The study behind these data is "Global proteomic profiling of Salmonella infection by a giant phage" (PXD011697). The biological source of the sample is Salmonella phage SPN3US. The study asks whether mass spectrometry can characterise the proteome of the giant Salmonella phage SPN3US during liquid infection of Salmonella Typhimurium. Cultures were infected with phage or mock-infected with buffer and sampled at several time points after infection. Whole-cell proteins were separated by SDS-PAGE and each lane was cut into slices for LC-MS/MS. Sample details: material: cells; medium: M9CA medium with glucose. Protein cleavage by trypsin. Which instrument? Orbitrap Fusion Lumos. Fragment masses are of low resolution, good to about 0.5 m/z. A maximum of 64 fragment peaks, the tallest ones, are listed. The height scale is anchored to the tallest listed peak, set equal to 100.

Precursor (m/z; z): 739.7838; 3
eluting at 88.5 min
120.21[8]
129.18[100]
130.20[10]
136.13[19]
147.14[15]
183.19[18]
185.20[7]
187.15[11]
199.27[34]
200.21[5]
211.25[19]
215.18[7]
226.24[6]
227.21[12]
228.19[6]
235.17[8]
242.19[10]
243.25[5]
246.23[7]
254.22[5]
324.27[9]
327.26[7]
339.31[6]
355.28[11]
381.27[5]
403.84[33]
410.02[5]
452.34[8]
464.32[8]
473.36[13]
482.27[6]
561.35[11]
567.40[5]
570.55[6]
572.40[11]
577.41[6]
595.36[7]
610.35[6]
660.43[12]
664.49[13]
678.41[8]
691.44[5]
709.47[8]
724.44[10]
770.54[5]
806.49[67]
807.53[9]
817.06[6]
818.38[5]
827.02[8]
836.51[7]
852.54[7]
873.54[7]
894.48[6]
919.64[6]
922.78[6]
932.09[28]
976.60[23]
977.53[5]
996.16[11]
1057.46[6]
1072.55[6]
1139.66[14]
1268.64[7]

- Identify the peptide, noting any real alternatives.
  {"LIKPLLGTLEYGLPHVNLVK": "99%"}

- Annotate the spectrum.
  y1-H2O+	129.18
y7+	806.49
a2+	199.27
y7++	403.84
y17++	932.09
y9+	976.60
Y immonium	136.13
y1+	147.14
y10+	1139.66
y4+	473.36
y18+++	664.49
b6-H2O+	660.43
b2+	227.21
y5+	572.40
y18++	996.16
b3+	355.28
y7+ isotope	807.53
b4+	452.34
y6+	709.47
y15++	827.02
b6+	678.41
b8+	836.51
y11+	1268.64
y2+	246.23
a3+	327.26
y8+	919.64
y10++	570.55
y14++	770.54
y9+ isotope	977.53

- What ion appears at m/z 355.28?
  Assignment for m/z 355.28: b3+, i.e. the first 3 residues (LIK), charge 1+.

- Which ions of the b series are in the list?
  b2, b3, b4, b6 and b8.

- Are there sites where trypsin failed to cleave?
  No site was missed.